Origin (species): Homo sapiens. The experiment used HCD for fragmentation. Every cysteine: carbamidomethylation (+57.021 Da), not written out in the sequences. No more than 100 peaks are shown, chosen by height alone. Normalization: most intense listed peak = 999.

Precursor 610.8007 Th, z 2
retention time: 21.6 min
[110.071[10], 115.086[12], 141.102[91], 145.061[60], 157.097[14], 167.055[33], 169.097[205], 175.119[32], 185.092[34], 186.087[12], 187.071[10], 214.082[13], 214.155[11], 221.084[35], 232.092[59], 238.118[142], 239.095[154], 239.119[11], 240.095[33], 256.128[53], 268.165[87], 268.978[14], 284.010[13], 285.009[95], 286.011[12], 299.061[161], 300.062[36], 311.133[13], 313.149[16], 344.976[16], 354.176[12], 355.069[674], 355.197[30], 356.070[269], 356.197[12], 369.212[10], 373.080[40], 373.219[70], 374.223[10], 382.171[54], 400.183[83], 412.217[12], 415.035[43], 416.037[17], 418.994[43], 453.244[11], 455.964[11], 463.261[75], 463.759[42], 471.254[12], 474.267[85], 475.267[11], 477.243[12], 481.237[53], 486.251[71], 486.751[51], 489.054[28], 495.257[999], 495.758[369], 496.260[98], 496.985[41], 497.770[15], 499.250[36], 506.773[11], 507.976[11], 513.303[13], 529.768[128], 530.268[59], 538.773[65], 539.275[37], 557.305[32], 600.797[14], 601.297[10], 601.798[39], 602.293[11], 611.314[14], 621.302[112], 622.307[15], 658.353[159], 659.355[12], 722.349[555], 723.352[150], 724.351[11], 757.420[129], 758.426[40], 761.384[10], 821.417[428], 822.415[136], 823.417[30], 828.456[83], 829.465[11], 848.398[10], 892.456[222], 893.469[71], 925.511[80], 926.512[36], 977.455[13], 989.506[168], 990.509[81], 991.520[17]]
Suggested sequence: SGSPAVTM[+15.9949]TPTR [99%]
Chemical formula: C49H85N15O19S
Monoisotopic mass: 1219.5867 Da
Mass error: +0.1 ppm
Share of listed intensity explained: 74%
Bonds covered: 9 of 11
Neutral mass: 1219.587 Da
Peak labels:
  495.257 y9²⁺
  722.349 y6
  821.417 y7
  495.758 y9²⁺ 13C
  892.456 y8
  169.097 PA internal
  989.506 y9
  658.353 y6-CH4SO
  723.352 y6 13C
  238.118 SPA-H2O internal
  822.415 y7 13C
  757.420 y7-CH4SO
  529.768 y10-H2O²⁺
  621.302 y5
  496.260 y9²⁺ 13C2
  141.102 PA-CO internal
  268.165 PAV internal
  474.267 y4
  400.183 b5
  828.456 y8-CH4SO
  990.509 y9 13C
  925.511 y9-CH4SO
  463.261 y9-CH4SO²⁺
  486.251 y9-H2O²⁺
  373.219 y3
  538.773 y10²⁺
  145.061 b2
  530.268 y10-H2O²⁺ 13C
  232.092 b3
  382.171 b5-H2O
  481.237 b6-H2O
  256.128 SPA internal
  486.751 y9-H2O²⁺ 13C
  463.759 y9-CH4SO²⁺ 13C
  758.426 y7-CH4SO 13C
  601.798 precursor-H2O²⁺
  539.275 y10²⁺ 13C
  926.512 y9-CH4SO 13C
  499.250 b6
  185.092 SP internal
  175.119 y1
  557.305 y5-CH4SO
  355.197 SPAV internal
  823.417 y7 13C2
  991.520 y9 13C2
  313.149 GSPA internal
  622.307 y5 13C
  157.097 SP-CO internal
  214.082 b3-H2O
  311.133 b4-H2O
  659.355 y6-CH4SO 13C
  471.254 a6
  356.197 SPAV internal 13C
  829.465 y8-CH4SO 13C
  724.351 y6 13C2
  475.267 y4 13C
  239.119 SPA-H2O internal 13C
  506.773 y10-CH4SO²⁺
  374.223 y3 13C
  369.212 PAVT internal